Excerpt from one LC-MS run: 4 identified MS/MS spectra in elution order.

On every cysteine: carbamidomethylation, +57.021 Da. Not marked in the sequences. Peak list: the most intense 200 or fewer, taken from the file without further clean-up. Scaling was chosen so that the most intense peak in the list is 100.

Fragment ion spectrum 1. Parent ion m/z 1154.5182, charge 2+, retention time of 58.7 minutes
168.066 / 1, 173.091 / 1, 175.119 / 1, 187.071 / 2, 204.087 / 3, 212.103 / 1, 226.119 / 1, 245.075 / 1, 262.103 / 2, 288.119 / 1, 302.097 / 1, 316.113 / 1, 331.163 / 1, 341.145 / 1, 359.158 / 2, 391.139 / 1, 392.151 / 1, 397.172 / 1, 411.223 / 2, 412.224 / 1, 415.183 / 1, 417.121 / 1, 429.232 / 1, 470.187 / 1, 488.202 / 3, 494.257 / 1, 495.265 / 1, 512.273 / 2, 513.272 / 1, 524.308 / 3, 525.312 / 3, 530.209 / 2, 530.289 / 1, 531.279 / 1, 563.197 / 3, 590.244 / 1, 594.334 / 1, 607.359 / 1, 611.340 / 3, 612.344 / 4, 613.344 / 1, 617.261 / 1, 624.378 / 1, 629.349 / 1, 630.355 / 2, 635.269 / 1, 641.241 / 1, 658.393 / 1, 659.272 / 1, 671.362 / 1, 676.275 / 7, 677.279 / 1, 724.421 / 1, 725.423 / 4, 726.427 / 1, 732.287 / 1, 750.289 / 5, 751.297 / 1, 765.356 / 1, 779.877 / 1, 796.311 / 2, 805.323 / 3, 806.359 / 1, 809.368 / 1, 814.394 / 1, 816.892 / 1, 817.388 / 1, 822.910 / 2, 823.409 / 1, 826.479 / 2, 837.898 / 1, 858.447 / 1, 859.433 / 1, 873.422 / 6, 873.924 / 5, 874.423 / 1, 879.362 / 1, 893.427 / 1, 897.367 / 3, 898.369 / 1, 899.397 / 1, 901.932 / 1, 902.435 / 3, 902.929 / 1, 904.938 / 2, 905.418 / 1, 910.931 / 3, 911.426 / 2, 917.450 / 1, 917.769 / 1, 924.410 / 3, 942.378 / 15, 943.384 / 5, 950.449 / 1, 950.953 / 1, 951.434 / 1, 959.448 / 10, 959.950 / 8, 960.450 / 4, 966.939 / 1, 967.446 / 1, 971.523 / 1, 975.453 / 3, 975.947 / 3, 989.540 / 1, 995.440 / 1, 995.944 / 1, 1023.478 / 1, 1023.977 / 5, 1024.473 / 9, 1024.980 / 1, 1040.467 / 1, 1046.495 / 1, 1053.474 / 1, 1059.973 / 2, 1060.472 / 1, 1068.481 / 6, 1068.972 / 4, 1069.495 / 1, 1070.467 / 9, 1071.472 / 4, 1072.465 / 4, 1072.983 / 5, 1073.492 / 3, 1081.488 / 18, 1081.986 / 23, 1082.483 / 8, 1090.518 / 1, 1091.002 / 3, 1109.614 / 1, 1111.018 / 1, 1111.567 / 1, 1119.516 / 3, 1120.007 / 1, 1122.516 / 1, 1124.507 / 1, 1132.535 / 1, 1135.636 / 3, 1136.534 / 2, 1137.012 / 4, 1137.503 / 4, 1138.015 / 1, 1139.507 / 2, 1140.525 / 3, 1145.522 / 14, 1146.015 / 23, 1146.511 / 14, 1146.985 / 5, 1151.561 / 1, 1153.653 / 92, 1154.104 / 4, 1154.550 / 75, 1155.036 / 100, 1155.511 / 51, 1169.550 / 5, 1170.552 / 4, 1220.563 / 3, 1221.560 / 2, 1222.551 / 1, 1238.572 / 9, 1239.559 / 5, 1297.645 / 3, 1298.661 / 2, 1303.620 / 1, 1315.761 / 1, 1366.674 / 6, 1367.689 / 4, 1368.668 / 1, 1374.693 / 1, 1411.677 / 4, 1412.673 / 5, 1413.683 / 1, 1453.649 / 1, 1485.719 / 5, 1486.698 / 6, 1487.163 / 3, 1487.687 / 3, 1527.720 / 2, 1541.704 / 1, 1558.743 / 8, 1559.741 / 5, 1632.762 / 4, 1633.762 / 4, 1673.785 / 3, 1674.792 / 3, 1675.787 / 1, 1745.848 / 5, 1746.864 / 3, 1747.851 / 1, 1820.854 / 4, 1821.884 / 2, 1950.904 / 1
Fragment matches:
b2 173.091
int GE 187.071
b3-H2O 212.103
y2-NH3 245.075
y2 262.103
int TGE 288.119
int GDE 302.097
int GEE 316.113
a4 331.163
b4-H2O 341.145
b4 359.158
y3 391.139
int ELGD 415.183
b5-H2O 470.187
b5 488.202
y5 563.197
b6-H2O 617.261
b6 635.269
y6 676.275
y6 iso1 677.279
b7-H2O 732.287
b7 750.289
b7 iso1 751.297
y13++ 779.877
y7 805.323
b14++ 816.892
b14++ iso1 817.388
b15++ 873.422
b15++ iso1 873.924
b15++ iso2 874.423
b8-H2O 879.362
b16-NH3++ 893.427
b8 897.367
b8 iso1 898.369
b16++ 901.932
y15++ 910.931
y15++ iso1 911.426
y8 942.378
y8 iso1 943.384
b17-H2O++ 950.449
b17-NH3++ 950.953
b17++ 959.448
b17++ iso1 959.950
b17++ iso2 960.450
y16-NH3++ 966.939
y16-NH3++ iso1 967.446
y16++ 975.453
y16++ iso1 975.947
b18++ 1023.977
b18++ iso1 1024.473
b18++ iso2 1024.980
y18-NH3++ 1059.973
y18-NH3++ iso1 1060.472
y18++ 1068.481
y9 1070.467
y9 iso1 1071.472
b19-NH3++ 1072.983
b19-NH3++ iso1 1073.492
b19++ 1081.488
b19++ iso1 1081.986
b19++ iso2 1082.483
b10 1139.507
precursor-H2O++ 1145.522
precursor-NH3++ 1146.015
precursor-NH3++ iso1 1146.511
y10 1169.550
y10 iso1 1170.552
b11-H2O 1220.563
b11-H2O iso1 1221.560
b11 1238.572
y11 1297.645
b12 1366.674
b12 iso1 1367.689
y12 1411.677
y12 iso1 1412.673
y12 iso2 1413.683
b13-H2O 1485.719
b13-NH3 1486.698
y13-NH3 1541.704
y13 1558.743
y13 iso1 1559.741
b14 1632.762
b14 iso1 1633.762
y14 1673.785
y14 iso1 1674.792
y14 iso2 1675.787
b15 1745.848
b15 iso1 1746.864
y15 1820.854
Match: ATGEEFDFNKVKHELGDEDQ
P(correct): 99%

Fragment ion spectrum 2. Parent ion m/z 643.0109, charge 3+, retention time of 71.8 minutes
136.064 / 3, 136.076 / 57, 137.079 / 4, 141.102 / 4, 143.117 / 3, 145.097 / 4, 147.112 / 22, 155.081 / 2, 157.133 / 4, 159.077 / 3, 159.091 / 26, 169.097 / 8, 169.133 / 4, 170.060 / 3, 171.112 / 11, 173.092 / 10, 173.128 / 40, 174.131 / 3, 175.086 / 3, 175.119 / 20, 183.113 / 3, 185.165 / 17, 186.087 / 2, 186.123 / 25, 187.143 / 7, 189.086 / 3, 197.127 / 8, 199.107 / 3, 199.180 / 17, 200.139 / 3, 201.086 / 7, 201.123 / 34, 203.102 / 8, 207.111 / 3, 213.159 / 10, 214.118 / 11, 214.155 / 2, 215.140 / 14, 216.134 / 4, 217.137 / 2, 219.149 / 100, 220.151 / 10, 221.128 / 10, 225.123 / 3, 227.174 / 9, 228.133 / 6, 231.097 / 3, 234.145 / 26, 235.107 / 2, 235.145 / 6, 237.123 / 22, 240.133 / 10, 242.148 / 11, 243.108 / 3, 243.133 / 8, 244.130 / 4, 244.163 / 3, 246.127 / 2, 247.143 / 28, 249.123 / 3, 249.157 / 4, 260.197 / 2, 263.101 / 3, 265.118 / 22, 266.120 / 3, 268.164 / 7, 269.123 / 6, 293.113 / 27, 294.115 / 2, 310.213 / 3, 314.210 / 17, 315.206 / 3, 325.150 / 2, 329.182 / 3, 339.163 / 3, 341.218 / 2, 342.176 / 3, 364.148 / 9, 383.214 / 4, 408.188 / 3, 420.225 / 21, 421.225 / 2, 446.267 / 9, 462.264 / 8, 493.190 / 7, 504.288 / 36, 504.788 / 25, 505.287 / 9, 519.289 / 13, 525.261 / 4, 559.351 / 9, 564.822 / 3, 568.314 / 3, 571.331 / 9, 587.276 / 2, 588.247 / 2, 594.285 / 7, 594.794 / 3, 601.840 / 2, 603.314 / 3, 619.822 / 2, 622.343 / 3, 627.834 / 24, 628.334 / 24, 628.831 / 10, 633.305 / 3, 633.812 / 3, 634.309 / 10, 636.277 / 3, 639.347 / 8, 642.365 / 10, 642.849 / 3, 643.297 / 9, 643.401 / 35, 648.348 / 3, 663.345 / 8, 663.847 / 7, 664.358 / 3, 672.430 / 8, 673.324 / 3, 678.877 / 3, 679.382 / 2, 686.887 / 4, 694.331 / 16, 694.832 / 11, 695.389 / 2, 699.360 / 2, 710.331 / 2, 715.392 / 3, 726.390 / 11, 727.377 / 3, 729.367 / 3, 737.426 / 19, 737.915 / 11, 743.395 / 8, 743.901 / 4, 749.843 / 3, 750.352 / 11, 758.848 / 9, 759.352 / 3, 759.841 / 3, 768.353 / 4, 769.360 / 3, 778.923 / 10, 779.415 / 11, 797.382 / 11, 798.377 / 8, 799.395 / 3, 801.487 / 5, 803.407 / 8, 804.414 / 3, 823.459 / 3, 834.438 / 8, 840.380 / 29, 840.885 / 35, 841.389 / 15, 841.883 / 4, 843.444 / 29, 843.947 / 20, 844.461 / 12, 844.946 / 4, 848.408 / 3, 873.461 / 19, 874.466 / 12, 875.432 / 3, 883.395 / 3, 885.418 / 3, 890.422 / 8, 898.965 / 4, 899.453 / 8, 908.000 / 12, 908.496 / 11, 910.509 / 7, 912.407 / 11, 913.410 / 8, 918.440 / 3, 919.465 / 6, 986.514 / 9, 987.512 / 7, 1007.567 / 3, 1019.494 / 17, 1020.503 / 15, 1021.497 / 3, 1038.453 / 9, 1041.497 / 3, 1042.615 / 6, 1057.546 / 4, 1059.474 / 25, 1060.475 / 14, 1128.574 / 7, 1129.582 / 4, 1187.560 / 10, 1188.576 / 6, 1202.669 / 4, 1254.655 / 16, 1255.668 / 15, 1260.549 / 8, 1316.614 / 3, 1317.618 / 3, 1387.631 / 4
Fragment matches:
y1 175.119
a2 214.155
b2-NH3 225.123
b2 242.148
y9++ 564.822
y10++ 622.343
y11++ 678.877
y11++ iso1 679.382
b12++ 699.360
y12++ 743.395
y12++ iso1 743.901
y13++ 778.923
y14-H2O++ 834.438
y14++ 843.444
y14++ iso1 843.947
b8-NH3 883.395
y15-NH3++ 898.965
Match: LQEAELDTILRDQINR
P(correct): 90%

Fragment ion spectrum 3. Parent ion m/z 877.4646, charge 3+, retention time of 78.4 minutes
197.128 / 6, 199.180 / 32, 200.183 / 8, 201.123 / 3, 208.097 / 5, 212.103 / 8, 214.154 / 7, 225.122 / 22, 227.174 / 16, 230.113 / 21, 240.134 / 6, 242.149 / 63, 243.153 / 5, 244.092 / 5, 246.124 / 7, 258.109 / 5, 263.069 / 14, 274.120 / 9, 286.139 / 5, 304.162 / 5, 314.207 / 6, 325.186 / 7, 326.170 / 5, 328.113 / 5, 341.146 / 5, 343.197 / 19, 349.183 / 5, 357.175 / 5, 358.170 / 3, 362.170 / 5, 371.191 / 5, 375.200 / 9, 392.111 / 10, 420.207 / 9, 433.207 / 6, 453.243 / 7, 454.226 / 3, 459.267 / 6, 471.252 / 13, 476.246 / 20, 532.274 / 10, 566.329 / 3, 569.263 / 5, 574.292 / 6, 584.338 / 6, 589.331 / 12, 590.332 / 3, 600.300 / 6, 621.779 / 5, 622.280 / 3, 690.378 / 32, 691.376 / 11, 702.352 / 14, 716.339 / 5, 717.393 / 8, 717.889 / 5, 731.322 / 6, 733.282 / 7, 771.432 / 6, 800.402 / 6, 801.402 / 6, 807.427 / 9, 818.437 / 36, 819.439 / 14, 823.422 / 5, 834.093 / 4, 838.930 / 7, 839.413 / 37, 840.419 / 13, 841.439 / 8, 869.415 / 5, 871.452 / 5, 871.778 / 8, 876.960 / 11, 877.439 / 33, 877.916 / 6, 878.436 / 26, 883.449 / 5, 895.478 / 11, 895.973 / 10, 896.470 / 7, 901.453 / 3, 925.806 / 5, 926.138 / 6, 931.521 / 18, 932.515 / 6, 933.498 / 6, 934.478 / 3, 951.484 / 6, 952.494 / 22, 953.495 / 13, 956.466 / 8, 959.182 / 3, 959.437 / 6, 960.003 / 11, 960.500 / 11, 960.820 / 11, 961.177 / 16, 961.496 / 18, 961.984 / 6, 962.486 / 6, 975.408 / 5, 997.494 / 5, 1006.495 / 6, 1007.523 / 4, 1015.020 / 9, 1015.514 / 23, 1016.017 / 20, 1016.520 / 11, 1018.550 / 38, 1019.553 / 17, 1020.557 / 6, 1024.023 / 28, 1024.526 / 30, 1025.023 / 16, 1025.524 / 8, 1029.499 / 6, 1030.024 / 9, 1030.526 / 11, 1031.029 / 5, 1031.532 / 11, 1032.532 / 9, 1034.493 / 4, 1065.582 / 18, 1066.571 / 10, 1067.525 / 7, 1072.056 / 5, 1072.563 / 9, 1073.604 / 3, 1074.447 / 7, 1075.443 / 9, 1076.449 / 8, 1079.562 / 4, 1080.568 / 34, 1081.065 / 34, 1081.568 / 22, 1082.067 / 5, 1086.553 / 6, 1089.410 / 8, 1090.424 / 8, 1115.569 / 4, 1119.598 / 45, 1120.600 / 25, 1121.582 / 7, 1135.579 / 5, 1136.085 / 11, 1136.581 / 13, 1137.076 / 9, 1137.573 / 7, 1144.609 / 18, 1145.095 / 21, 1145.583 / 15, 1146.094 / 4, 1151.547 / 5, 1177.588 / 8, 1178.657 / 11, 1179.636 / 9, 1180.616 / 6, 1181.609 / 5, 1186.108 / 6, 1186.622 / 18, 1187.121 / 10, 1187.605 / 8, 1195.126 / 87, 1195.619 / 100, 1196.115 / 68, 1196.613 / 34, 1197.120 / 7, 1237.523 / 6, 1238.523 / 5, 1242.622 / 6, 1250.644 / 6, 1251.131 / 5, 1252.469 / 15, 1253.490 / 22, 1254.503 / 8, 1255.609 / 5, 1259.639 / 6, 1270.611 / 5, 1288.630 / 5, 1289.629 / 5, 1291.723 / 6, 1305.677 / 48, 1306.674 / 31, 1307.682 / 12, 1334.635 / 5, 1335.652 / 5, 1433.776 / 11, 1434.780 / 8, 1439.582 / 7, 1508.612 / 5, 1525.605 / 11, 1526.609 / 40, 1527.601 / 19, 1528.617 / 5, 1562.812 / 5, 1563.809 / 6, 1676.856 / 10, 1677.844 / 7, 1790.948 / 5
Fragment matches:
int SL 201.123
a2 214.154
b2-NH3 225.122
y4-NH3++ 230.113
b2 242.149
b2 iso1 243.153
int NE 244.092
int QE 258.109
y2 304.162
b3-H2O 325.186
b3-NH3 326.170
b3 343.197
int ELN 357.175
y3-NH3 358.170
int IQE 371.191
y3 375.200
b4-H2O 453.243
b4-NH3 454.226
b4 471.252
y4 476.246
b5-H2O 566.329
b5 584.338
y5 589.331
y5 iso1 590.332
y6 690.378
y6 iso1 691.376
y12++ 717.393
y12++ iso1 717.889
y7 818.437
y7 iso1 819.439
b7-H2O 823.422
y14++ 838.930
b7 841.439
precursor-H2O+++ 871.452
y15++ 895.478
y15++ iso1 895.973
y15++ iso2 896.470
y8 931.521
y16-NH3++ 951.484
y16++ 960.003
y16++ iso1 960.500
y17-H2O++ 1015.020
y17-NH3++ 1015.514
y17-NH3++ iso1 1016.017
y17-NH3++ iso2 1016.520
y9 1018.550
y9 iso1 1019.553
y9 iso2 1020.557
y17++ 1024.023
y17++ iso1 1024.526
y17++ iso2 1025.023
y17++ iso3 1025.524
y18-NH3++ 1072.056
y18-NH3++ iso1 1072.563
y18++ 1080.568
y18++ iso1 1081.065
y18++ iso2 1081.568
y18++ iso3 1082.067
y10 1119.598
y10 iso1 1120.600
y19-NH3++ 1136.085
y19-NH3++ iso1 1136.581
y19-NH3++ iso2 1137.076
y19-NH3++ iso3 1137.573
y19++ 1144.609
y20-H2O++ 1186.108
y20++ 1195.126
y20++ iso1 1195.619
y20++ iso2 1196.115
y20++ iso3 1196.613
y21-NH3++ 1250.644
y11 1305.677
y11 iso1 1306.674
y11 iso2 1307.682
y12 1433.776
y12 iso1 1434.780
y13 1562.812
y13 iso1 1563.809
y14 1676.856
Match: IQTQIQELNEKWTSLQTLTAER
P(correct): 99%

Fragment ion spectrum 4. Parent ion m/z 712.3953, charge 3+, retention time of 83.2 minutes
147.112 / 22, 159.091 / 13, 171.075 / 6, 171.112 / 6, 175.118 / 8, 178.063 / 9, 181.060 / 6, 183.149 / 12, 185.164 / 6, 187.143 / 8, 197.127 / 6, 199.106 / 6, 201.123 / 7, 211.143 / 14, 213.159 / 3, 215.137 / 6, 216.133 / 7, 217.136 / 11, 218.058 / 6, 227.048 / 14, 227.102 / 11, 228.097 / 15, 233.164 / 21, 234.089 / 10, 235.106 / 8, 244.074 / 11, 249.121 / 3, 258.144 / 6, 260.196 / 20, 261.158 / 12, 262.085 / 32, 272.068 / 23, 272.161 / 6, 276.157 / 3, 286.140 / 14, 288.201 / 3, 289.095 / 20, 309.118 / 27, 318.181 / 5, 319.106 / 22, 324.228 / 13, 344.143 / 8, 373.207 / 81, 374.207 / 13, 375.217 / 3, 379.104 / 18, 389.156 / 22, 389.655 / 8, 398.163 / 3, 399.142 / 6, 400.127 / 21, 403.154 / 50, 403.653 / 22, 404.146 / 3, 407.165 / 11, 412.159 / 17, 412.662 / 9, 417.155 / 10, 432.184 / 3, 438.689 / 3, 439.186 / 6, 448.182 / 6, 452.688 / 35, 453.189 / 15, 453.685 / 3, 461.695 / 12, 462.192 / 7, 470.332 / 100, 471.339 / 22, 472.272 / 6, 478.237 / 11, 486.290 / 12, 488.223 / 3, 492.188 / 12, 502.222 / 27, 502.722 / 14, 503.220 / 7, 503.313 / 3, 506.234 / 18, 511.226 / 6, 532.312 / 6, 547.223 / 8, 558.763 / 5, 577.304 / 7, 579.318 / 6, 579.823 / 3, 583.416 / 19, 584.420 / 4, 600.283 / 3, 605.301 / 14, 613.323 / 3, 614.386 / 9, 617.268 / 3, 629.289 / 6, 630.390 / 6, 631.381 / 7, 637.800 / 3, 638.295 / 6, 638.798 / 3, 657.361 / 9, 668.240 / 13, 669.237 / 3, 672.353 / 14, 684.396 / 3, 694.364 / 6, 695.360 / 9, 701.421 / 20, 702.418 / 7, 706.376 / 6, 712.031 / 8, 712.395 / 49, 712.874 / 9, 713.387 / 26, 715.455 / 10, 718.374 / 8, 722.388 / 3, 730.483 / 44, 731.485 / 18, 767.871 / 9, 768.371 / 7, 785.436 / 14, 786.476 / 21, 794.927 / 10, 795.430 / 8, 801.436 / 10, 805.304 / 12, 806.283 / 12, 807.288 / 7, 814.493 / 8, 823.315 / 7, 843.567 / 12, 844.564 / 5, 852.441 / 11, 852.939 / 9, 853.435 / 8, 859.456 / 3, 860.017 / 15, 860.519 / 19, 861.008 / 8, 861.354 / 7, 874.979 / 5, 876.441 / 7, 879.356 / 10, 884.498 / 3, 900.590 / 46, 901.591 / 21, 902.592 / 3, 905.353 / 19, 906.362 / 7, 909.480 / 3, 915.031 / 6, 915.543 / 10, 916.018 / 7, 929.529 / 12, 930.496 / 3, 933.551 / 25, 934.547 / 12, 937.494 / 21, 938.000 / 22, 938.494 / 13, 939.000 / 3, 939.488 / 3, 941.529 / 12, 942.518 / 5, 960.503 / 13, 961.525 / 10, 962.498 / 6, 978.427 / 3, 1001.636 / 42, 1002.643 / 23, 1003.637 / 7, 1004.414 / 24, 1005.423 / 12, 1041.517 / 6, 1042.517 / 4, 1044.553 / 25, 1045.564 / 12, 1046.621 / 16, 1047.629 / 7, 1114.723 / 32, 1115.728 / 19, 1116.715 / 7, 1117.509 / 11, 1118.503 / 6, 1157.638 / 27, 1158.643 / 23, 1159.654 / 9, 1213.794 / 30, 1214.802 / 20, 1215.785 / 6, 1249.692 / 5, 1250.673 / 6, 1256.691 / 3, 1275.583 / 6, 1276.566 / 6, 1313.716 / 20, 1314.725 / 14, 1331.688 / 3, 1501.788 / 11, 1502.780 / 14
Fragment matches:
y1 147.112
int GI 171.112
int LP-CO 183.149
int VL-CO 185.164
y3++ 187.143
int LT-H2O 197.127
int LP 211.143
int VL 213.159
int LT 215.137
int IF-CO 233.164
y2 260.196
int IF 261.158
b2-NH3 272.068
int LTG 272.161
b2 289.095
int GIF 318.181
int LPI 324.228
a3 389.156
int QPGD 398.163
b3-H2O 399.142
b3-NH3 400.127
b7-H2O++ 403.154
b7-H2O++ iso1 403.653
int PGDH 407.165
b7++ 412.159
b7++ iso1 412.662
b3 417.155
b8-H2O++ 452.688
b8-H2O++ iso1 453.189
b8++ 461.695
b8++ iso1 462.192
y4 470.332
y4 iso1 471.339
b9-H2O++ 502.222
b9-H2O++ iso1 502.722
b9-H2O++ iso2 503.220
int PGDHV 506.234
b9++ 511.226
b10-H2O++ 558.763
y5 583.416
y5 iso1 584.420
int PGDHVV 605.301
b12-H2O++ 637.800
b12-NH3++ 638.295
b12-NH3++ iso1 638.798
b6-H2O 668.240
precursor+++ 712.395
y6 730.483
y6 iso1 731.485
b14-H2O++ 767.871
b14-H2O++ iso1 768.371
b7-H2O 805.304
b7-NH3 806.283
b7-NH3 iso1 807.288
b7 823.315
y7 843.567
y7 iso1 844.564
y16++ 860.017
y16++ iso1 860.519
y8 900.590
y8 iso1 901.591
y8 iso2 902.592
b8-NH3 905.353
b8-NH3 iso1 906.362
y17-H2O++ 915.031
y9 1001.636
y9 iso1 1002.643
b9-NH3 1004.414
b9-NH3 iso1 1005.423
y10 1114.723
y10 iso1 1115.728
b10-NH3 1117.509
b10-NH3 iso1 1118.503
y11 1213.794
y11 iso1 1214.802
b12-NH3 1275.583
Match: QCQPGDHVVLTGIFLPILK
P(correct): 99%

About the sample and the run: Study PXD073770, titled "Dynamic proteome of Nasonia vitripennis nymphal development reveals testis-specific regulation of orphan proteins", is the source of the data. Sample source (organism): Nasonia vitripennis. The peptides result from digestion with trypsin. Instrument of acquisition: Q Exactive HF.